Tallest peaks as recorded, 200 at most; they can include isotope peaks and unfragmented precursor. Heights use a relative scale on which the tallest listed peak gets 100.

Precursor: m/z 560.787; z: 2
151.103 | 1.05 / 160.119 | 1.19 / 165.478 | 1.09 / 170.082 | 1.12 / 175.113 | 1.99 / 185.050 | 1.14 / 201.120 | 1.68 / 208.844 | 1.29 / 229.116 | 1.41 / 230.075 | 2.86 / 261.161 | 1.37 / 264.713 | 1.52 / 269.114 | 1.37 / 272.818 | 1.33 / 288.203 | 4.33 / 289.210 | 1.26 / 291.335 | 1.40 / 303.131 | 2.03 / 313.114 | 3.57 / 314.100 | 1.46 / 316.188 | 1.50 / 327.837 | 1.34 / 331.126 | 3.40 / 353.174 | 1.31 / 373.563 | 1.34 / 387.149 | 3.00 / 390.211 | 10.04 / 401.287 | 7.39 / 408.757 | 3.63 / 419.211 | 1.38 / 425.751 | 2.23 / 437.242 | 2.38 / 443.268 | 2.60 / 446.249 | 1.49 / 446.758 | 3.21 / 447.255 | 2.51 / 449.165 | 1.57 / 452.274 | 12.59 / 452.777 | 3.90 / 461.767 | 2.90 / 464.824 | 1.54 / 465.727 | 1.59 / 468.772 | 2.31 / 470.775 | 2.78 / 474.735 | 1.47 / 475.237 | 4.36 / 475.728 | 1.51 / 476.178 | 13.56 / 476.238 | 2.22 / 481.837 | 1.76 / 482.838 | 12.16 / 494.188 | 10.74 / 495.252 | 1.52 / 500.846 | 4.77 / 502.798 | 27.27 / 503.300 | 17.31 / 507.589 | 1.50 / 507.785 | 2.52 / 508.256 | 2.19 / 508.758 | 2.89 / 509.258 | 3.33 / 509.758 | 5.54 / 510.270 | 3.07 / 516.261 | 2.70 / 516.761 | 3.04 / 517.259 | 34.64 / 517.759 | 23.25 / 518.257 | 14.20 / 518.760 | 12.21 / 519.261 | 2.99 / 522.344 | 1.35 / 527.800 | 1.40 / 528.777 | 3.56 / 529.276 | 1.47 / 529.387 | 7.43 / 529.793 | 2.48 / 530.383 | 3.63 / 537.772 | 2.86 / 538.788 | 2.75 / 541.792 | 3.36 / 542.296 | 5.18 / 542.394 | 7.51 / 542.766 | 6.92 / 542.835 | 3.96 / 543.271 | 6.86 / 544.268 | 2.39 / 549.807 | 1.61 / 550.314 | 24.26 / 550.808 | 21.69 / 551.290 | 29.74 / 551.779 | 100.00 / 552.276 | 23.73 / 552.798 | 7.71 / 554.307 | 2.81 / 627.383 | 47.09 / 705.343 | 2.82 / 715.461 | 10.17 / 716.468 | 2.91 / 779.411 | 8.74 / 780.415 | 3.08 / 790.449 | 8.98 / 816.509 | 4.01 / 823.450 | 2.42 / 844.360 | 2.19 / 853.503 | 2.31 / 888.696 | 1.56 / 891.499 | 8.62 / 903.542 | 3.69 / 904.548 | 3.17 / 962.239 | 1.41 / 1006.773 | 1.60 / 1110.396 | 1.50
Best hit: DNTYPEILR
Estimated confidence: 98%
Elemental formula: C49H77N13O17 | Calculated monoisotopic mass: 1119.5560 Da | Explained intensity: 34% | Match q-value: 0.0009 | Protein match: ATP-dependent RNA helicase DHX15 (DHX15, O43143) | Location: 496-504 | Organism: Homo sapiens | Residues the ladder does not order: D1-N2, P5-E6, L8-R9
Peak labels:
230.08 → b2
288.20 → y2
303.13 → a3
313.11 → b3-H2O
314.10 → b3-NH3
331.13 → b3
401.29 → y3
437.24 → y7-H2O++
446.25 → y7++
476.18 → b4-H2O
494.19 → b4
551.78 → p-H2O++
552.28 → p-H2O++ isotope
627.38 → y5
790.45 → y6
891.50 → y7

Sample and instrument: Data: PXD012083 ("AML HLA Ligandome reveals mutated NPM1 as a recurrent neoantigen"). Biological source: Homo sapiens. Recorded for this sample: material: peripheral blood mononuclear cells; clinical group: acute myeloid leukemia; extract: HLA-bound peptides (immunoprecipitation). Digestion: none; peptides measured without protease treatment. MS/MS fragmentation: CID.